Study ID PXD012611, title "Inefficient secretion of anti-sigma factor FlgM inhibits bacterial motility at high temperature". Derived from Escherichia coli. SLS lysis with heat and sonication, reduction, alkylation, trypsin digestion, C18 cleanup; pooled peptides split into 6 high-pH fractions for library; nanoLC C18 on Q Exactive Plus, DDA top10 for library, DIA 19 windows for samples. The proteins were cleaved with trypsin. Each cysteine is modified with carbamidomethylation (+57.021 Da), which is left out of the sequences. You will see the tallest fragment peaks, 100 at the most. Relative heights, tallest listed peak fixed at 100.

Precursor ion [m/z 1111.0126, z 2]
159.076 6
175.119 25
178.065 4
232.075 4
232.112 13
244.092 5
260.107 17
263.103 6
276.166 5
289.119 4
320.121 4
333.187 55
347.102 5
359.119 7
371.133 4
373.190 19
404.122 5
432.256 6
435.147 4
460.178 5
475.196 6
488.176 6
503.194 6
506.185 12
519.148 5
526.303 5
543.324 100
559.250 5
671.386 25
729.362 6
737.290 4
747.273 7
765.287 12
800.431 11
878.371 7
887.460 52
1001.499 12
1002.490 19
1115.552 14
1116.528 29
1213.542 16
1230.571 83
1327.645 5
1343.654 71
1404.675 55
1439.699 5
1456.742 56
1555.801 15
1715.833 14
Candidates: {"FDGN[Deamidated]ACVLLNNN[Deamidated]SEQPIGTR": "high", "FDGN[Deamidated]ACVLLNN[Deamidated]NSEQPIGTR": "very low"}
Positional isomers that this scan does not fully resolve.
Modified residues: deamidation on N4 and deamidation on N12; Formula: C92H145N27O35S; Calculated monoisotopic mass: 2220.0117 Da; Precursor error: -0.5 ppm; Cleavages seen: 17 of 19; Source protein: Large ribosomal subunit protein uL14 (rplN, P0ADY5); Position in protein: 79-98; Taxon: Escherichia coli; Neutral mass: 2220.011 Da; Order taken from the database: F1-D2, P16-I17
Fragment ions under the best match:
ion	m/z
y1	175.119
y2	276.166
y3	333.187
y5	543.324
y6	671.386
y7	800.431
y8	887.460
y9	1002.490
y10	1116.528
y11	1230.571
y12	1343.654
y13	1456.742
y14	1555.801
y15	1715.833
b2	263.103
b3	320.121
b4	435.147
b5	506.185
b7	765.287
b8	878.371
y5-17	526.303
y11-17	1213.542
y13-17	1439.699
b5-18	488.176
b7-18	747.273
a7	737.290
internal GT	159.076
internal AC	232.075
internal CV-28	232.112
internal GN[Deamidated]A	244.092
internal CV	260.107
internal N[Deamidated]AC	347.102
internal DGN[Deamidated]A	359.119
internal CVL	373.190
internal GN[Deamidated]AC	404.122